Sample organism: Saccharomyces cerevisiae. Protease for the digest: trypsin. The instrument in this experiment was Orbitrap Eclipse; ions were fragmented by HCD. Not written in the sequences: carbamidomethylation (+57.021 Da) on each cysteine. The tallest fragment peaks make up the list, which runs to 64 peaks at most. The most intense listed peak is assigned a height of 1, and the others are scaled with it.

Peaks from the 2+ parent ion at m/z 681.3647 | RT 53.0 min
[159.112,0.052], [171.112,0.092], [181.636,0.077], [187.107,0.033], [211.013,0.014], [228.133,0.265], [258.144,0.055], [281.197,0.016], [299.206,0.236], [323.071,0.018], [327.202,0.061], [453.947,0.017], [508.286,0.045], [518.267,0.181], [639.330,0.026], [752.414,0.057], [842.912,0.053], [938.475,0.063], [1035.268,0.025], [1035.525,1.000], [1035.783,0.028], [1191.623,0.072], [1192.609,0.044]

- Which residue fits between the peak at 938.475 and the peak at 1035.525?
  The interval measures 97.050 and matches proline (P), residue mass 97.053.

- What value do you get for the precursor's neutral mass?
  That works out to 1360.715 Da: (m/z − 1.00728) × 2.

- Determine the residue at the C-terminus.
  R (arginine).

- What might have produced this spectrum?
  AVGVPGELMGLYR
Match probability: 0.99

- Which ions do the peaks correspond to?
  y(4) at 508.286 | y(5) at 639.330 | y(6) at 752.414 | y(8) at 938.475 | y(9) at 1035.525 | y(9)²⁺ at 518.267 | y(11) at 1191.623 | b(2) at 171.112 | b(3) at 228.133 | b(4) at 327.202 | a(4) at 299.206

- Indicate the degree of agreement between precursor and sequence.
  m/z calculated: 681.3659. Resulting error: -1.8 ppm.

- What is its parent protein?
  Glutathione hydrolase proenzyme (ECM38, Q05902), residues 202 to 214.